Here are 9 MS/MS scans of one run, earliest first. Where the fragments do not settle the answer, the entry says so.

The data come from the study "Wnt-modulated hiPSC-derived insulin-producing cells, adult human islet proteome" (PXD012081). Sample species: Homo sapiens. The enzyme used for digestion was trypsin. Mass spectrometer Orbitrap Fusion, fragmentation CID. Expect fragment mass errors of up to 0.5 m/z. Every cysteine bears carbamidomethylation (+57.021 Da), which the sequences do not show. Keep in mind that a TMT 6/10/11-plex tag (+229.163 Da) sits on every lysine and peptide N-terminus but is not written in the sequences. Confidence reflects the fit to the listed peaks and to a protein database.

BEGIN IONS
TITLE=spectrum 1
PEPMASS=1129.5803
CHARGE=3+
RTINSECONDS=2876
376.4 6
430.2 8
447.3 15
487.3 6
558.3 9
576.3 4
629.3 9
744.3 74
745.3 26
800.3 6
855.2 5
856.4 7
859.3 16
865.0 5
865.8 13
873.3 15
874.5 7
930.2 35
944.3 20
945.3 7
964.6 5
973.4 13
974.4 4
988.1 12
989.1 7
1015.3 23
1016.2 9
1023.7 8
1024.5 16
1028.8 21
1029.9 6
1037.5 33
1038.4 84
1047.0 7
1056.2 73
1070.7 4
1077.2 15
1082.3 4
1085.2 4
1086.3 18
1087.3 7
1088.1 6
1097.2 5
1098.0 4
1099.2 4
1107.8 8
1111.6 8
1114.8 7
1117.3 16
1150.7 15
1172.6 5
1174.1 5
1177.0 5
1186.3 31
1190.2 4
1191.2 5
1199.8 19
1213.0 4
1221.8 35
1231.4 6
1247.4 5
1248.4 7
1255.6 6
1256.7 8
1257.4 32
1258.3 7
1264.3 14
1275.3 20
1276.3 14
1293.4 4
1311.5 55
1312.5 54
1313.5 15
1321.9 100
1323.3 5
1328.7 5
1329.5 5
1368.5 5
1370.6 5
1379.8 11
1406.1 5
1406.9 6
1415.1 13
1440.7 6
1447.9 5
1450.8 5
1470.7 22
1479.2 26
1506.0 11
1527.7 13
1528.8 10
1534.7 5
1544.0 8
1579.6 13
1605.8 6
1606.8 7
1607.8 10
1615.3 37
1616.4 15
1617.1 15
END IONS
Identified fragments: y(2) +AK 447.3, y(3) +E 576.3, y(5) +PA 744.3, y(6) +E 873.3, y(7) +A 944.3, y(8) +A 1015.3, y(11) +PQA 1311.5, y(12) +E 1440.7, y(13) +S 1527.7, y(16) 2+ +PKE 1056.2, y(19) 2+ +EGT 1199.8, y(20) 2+ +E 1264.3, y(21) 2+ +E 1328.7, y(23) 2+ +AT 1415.1, b(7) 859.3, b(8) +E 988.1, b(9) +E 1117.3, b(11) +GT 1275.3, b(13) 2+ +PK 865.8, b(14) 2+ +E 930.2, b(15) 2+ +S 973.4, b(16) 2+ +E 1038.4, b(18) 2+ +PQ 1150.7, b(19) 2+ +A 1186.3, b(20) 2+ +A 1221.8, b(22) 2+ +AE 1321.9, b(26) 2+ 1506.0, y(6)-H2O 855.2, y(11)-H2O 1293.4, b(9)-H2O 1099.2, b(16)-H2O 2+ 1028.8, b(4) or y(3)-H2O 558.3, y(9) or b(17) 2+ 1086.3, b(21) 2+ or b(11)-H2O 1257.4, y(5) M+1 745.3, y(7) M+1 945.3, b(8) M+1 989.1, y(8) M+1 1016.2, b(11) M+1 1276.3, y(11) M+1 1312.5, y(13) M+1 1528.8
Best match: AEGAATEEEGTPKESEPQAAAEPAEAK selected as M+1 0.98

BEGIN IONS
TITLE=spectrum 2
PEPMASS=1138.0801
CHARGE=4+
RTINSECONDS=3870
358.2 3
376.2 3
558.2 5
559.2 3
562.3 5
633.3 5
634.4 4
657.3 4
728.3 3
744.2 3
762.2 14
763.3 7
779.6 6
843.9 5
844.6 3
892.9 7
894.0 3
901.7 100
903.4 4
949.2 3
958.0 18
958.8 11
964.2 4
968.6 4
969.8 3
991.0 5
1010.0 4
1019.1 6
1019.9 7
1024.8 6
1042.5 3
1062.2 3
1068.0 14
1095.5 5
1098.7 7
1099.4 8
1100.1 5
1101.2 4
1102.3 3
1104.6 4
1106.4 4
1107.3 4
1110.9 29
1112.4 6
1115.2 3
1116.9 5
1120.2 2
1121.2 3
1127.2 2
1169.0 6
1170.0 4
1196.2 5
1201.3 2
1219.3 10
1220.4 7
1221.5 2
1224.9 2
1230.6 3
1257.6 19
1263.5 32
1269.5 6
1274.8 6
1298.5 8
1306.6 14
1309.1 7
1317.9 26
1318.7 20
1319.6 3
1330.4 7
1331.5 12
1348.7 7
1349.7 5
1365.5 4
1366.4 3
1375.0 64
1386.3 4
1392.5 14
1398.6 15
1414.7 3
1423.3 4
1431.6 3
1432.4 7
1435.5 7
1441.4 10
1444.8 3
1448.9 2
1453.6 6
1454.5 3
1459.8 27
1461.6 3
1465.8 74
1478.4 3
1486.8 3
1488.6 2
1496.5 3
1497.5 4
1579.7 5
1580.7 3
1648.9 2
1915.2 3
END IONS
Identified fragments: y(1) +K 376.2, y(3) +GE 562.3, y(4) +A 633.3, y(5) +E 762.2, y(7) +SD 964.2, y(10) +SPA 1219.3, y(18) 2+ 1169.0, y(21) 2+ +PAE 1317.9, y(23) 2+ +DL 1431.6, b(3) +QAE 558.2, b(4) +V 657.3, b(5) +A 728.3, b(8) +NQE 1099.4, b(12) 2+ 901.7, b(13) 2+ +L 958.0, y(11)-H2O 1330.4, y(11)-NH3 1331.5, y(25)-H2O 3+ or b(24) 3+ 1110.9, y(5) M+1 763.3, y(10) M+1 1220.4
Best match: QAEVANQETKEDLPAENGETKTEESPASDEAGEK selected as M+1 0.85

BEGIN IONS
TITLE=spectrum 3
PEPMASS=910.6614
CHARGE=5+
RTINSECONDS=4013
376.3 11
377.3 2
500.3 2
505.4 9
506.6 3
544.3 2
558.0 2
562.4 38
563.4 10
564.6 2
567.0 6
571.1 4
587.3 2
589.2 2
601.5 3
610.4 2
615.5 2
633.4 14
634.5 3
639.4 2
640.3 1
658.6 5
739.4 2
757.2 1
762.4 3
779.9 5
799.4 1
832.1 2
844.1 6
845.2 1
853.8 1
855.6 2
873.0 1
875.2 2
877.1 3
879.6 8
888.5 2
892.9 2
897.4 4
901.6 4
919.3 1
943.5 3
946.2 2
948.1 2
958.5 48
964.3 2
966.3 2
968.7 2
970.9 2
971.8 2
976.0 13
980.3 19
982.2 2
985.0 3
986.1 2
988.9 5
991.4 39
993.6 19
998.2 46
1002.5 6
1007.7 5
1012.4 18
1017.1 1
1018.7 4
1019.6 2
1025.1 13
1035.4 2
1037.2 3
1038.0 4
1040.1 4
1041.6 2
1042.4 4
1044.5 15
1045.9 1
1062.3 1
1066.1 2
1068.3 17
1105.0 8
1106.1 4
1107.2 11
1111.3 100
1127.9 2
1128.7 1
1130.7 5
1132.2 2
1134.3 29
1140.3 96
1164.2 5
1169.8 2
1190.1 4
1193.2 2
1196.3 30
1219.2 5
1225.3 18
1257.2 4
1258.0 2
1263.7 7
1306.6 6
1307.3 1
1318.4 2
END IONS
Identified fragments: y(1) +K 376.3, y(2) +E 505.4, y(3) +G 562.4, y(4) +A 633.4, y(5) +E 762.4, y(24) 3+ 998.2, b(13) 2+ 958.5, b(16) 2+ +PAE 1107.2, b(17) 2+ +N 1164.2, b(19) 2+ +GE 1257.2, b(21) 3+ +TK 991.4, b(22) 3+ +T 1025.1, b(23) 3+ +E 1068.3, b(24) 3+ +E 1111.3, b(25) 3+ +S 1140.3, b(27) 3+ +PA 1196.3, b(28) 3+ or y(19)-NH3 2+ 1225.3, y(1) M+1 377.3, y(3) M+1 563.4, y(4) M+1 634.5
Best match: QAEVAN[Deamidated]QETKEDLPAENGETKTEESPASDEAGEK 0.35; alternatively QAEVANQETKEDLPAEN[Deamidated]GETKTEESPASDEAGEK 0.15; alternatively QAEVANQ[Deamidated]ETKEDLPAENGETKTEESPASDEAGEK 0.15; alternatively Q[Deamidated]AEVANQETKEDLPAENGETKTEESPASDEAGEK 0.05

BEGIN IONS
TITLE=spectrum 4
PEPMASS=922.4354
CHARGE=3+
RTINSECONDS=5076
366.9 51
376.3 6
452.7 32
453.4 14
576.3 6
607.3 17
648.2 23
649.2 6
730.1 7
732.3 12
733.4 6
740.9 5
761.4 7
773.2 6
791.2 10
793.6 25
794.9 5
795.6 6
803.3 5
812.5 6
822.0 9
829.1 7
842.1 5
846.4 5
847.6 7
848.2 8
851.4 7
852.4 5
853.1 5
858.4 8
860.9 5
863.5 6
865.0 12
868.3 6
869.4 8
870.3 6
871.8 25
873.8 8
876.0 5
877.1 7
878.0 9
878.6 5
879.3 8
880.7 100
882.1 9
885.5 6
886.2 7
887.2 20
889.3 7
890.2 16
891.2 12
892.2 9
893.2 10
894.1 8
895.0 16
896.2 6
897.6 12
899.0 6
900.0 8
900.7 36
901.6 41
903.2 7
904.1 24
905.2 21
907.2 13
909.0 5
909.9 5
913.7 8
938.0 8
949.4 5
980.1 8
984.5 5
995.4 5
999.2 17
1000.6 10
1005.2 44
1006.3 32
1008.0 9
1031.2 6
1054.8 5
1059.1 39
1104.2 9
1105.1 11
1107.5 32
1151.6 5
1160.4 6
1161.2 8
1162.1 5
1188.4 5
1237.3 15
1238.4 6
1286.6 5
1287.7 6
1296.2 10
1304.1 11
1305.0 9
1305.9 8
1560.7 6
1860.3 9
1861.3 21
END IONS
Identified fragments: y(7) 732.3, y(7) 2+ 366.9, y(9) +GD 904.1, y(9) 2+ 452.7, y(17) 2+ 880.7, y(18) 2+ +D 938.0, y(20) 2+ +LE 1059.1, b(4) 648.2, b(5) +L 761.4, b(6) +E 890.2, b(7) +D 1005.2, b(8) +V 1104.2, y(9)-NH3 887.2, y(11)-NH3 1188.4, y(21)-H2O 2+ 1107.5, b(17)-H2O 2+ 1008.0, y(17)-NH3 2+ or y(17)-H2O 2+ 871.8, b(4) M+1 649.2, y(7) M+1 733.4, b(6) M+1 891.2, b(7) M+1 1006.3
Best match: SESDLEDVGPTAEWN[Deamidated]GDGSGSLRR selected as M+1 0.40

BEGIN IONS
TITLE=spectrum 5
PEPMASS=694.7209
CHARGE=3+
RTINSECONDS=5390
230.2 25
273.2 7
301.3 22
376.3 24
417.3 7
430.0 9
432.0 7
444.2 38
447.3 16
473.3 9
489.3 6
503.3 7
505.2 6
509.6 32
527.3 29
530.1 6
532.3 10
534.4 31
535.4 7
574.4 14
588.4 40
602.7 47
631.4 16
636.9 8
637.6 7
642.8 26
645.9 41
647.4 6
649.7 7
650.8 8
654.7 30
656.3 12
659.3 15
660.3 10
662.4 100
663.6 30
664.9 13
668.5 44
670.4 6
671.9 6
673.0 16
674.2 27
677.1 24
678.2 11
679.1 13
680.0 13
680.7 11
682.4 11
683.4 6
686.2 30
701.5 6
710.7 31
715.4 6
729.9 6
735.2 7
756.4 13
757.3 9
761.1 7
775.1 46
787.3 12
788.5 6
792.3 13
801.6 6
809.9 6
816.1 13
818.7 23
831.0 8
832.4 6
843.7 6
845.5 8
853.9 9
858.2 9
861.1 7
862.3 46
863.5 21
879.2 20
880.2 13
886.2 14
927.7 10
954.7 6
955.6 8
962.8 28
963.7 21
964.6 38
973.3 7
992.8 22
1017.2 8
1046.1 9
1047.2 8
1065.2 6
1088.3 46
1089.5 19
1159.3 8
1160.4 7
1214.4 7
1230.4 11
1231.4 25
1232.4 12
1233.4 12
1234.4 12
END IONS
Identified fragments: y(1) +K 376.3, y(2) +A 447.3, y(3) +S 534.4, y(5) +EQ[Deamidated] 792.3, b(4) 2+ 444.2, b(5) 2+ +M 509.6, b(6) 2+ +W 602.7, b(7) 2+ +S 645.9, b(8) 2+ +E 710.7, b(9) 2+ +Q[Deamidated] 775.1, b(10) 2+ +S 818.7, b(11) 2+ +A 853.9, b(8)-H2O 2+ 701.5, y(3) M+1 535.4
Best match: KLGEMWSEQ[Deamidated]SAK 0.95

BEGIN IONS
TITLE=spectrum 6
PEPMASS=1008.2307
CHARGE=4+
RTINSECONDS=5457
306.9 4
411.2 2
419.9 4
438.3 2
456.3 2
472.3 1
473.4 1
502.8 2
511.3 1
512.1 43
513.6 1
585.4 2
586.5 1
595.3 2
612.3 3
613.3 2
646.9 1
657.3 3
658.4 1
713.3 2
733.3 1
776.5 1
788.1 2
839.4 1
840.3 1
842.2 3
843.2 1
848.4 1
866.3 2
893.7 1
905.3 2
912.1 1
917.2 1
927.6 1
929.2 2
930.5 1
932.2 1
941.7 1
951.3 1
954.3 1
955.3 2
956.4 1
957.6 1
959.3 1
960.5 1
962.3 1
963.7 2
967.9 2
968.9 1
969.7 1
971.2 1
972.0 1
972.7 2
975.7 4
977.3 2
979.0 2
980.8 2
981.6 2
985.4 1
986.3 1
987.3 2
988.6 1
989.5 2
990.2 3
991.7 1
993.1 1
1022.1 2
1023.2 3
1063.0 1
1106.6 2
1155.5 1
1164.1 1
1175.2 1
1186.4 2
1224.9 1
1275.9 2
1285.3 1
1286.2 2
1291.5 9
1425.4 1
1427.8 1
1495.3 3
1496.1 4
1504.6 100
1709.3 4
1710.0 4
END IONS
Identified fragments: y(5) 612.3, y(5) 2+ 306.9, y(7) 2+ +PE 419.9, y(9) 2+ +PS 512.1, b(5) 842.2, y(5)-NH3 595.3, b(5) M+1 843.2
Best match: ELLQESQEEEEEEEEEMPSKDPSPEPPSRR selected as M+2 0.90

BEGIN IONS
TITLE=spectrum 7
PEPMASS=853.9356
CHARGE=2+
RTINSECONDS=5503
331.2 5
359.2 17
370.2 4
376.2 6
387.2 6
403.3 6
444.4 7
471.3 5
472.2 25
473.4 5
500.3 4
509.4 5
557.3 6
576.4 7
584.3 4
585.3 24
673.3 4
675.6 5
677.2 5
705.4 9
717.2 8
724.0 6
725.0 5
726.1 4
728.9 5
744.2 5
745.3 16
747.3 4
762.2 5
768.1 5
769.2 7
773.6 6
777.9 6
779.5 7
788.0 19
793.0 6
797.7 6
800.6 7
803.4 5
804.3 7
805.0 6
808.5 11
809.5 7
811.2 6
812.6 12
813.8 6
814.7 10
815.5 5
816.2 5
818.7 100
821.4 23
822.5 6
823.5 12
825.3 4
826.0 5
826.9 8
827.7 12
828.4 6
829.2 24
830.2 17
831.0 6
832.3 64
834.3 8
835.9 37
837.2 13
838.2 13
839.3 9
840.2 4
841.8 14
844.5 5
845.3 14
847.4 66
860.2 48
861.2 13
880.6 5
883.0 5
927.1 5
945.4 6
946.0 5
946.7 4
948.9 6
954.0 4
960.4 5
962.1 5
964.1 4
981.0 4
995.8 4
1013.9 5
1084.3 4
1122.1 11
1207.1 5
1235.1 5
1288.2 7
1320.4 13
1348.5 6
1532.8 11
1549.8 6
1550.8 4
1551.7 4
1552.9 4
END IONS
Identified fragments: y(3) +PDR 387.2, y(4) +I 500.3, y(7) +PSY 847.4, b(1) +Q[Deamidated] 359.2, b(2) +L 472.2, b(3) +I 585.3, b(4) +C 745.3, b(5) +D 860.2, b(11) 1532.8, y(3)-NH3 370.2, y(8)-NH3 945.4, a(1) 331.2, a(3) 557.3, a(5) 832.3, b(2) M+1 473.4, b(5) M+1 861.2
Best match: Q[Deamidated]LICDPSYIPDR 0.99

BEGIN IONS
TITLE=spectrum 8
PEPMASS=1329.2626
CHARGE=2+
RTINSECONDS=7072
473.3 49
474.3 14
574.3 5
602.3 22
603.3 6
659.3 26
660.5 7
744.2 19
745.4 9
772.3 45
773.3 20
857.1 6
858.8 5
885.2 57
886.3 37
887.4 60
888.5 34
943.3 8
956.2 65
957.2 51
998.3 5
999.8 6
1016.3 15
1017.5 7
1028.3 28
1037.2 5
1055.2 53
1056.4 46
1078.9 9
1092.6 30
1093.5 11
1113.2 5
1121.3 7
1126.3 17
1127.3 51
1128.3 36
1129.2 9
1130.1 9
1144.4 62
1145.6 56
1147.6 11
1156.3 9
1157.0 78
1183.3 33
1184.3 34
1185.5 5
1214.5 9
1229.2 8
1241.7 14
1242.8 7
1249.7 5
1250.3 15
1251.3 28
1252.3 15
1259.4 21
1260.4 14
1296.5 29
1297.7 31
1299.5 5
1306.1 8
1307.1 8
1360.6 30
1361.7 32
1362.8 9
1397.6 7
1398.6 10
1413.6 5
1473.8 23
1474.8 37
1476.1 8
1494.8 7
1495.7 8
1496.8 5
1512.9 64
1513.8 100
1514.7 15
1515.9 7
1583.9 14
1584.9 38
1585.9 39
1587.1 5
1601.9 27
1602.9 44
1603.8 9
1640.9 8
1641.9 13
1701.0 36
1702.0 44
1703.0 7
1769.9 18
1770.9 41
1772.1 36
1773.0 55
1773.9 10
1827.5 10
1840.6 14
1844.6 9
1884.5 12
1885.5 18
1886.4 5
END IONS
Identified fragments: y(2) +PK 473.3, y(4) +GK 887.4, y(5) +E 1016.3, y(6) +Q 1144.4, y(7) +D 1259.4, y(8) +T 1360.6, y(9) +I 1473.8, y(10) +Q 1601.9, y(11) +V 1701.0, y(13) 2+ +LA 943.3, y(15) 2+ +GL 1028.3, y(17) 2+ +GE 1121.3, y(18) 2+ +A 1157.0, b(4) 602.3, b(5) +G 659.3, b(6) +L 772.3, b(7) +L 885.2, b(8) +A 956.2, b(11) +VQI 1296.5, b(12) +T 1397.6, b(13) +D 1512.9, b(14) +Q 1640.9, b(15) +E 1769.9, y(7)-H2O 1241.7, y(10)-H2O 1583.9, b(13)-H2O 1494.8, b(13)-NH3 1495.7, a(4) 574.3, a(6) 744.2, y(16) 2+ or b(17) 2+ 1092.6, y(2) M+1 474.3, b(4) M+1 603.3, b(6) M+1 773.3, b(7) M+1 886.3, y(4) M+1 888.5, y(5) M+1 1017.5, y(6) M+1 1145.6, y(7)-H2O M+1 1242.8, y(7) M+1 1260.4, y(8) M+1 1361.7, b(13)-NH3 M+1 1496.8, y(11) M+1 1702.0
Best match: DAGEGLLAVQITDQEGKPK selected as M+1 0.99

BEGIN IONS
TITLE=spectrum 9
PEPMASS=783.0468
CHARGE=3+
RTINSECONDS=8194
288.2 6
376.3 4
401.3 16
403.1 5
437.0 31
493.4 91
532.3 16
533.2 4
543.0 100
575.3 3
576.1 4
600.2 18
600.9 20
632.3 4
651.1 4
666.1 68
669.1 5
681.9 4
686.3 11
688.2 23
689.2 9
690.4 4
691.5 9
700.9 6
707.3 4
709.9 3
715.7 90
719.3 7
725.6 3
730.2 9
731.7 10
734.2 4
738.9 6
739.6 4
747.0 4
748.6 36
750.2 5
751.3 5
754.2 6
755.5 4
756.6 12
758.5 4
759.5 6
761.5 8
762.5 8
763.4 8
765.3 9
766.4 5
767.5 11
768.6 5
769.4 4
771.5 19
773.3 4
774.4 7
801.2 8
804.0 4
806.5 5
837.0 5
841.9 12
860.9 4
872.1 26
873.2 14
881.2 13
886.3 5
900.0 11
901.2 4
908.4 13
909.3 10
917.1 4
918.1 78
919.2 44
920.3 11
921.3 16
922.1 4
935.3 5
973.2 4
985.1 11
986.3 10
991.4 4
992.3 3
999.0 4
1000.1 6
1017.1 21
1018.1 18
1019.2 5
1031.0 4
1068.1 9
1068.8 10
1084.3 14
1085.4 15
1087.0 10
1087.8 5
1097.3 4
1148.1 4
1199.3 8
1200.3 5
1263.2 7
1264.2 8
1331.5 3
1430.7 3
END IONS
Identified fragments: y(3) +DLR 403.1, y(6) +GVE 688.2, y(8) +N[Deamidated]D 918.1, y(9) +V 1017.1, y(11) +DM 1263.2, b(3) +DQQ 600.9, b(4) +E 730.2, b(5) +A 801.2, b(6) +A 872.1, b(7) +L 985.1, b(8) +V 1084.3, b(9) +D 1199.3, b(9) 2+ 600.2, b(10) 2+ +M 666.1, b(11) 2+ +V 715.7, b(15) 2+ 908.4, b(18) 2+ +EDL 1087.0, y(6) M+1 689.2, b(6) M+1 873.2, y(8) M+1 919.2, b(9) M+1 1200.3
Best match: DQQEAALVDMVN[Deamidated]DGVEDLR 0.90